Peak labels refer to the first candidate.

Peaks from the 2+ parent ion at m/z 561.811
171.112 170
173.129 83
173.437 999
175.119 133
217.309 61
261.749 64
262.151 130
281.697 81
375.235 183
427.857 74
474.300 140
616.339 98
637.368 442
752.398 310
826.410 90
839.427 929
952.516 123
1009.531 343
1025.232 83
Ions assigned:
m/z 175.12: y1+
m/z 262.15: y2+
m/z 375.24: y3+
m/z 474.30: y4+
m/z 637.37: y5+
m/z 752.40: y6+
m/z 839.43: y7+
m/z 952.52: y8+
m/z 1009.53: y9+
m/z 171.11: b2+
Possible sequences: {"LGLSDYVISR": "very strong"}
Molecular formula: C50H83N13O16
Share of listed intensity explained: 64%
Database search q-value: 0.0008
Protein: Endonuclease MutS2 (mutS2, Q189Q3)
Organism: Clostridioides difficile
Order taken from the database: none

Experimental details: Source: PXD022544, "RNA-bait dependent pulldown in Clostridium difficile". Source organism: Clostridioides difficile 630. RNA-binding proteins of Clostridium difficile strain 630 were captured from cell lysate with biotinylated bait RNAs on streptavidin beads and identified by mass spectrometry. The digestion used trypsin. Fragment spectra were generated by HCD and measured on Orbitrap Fusion.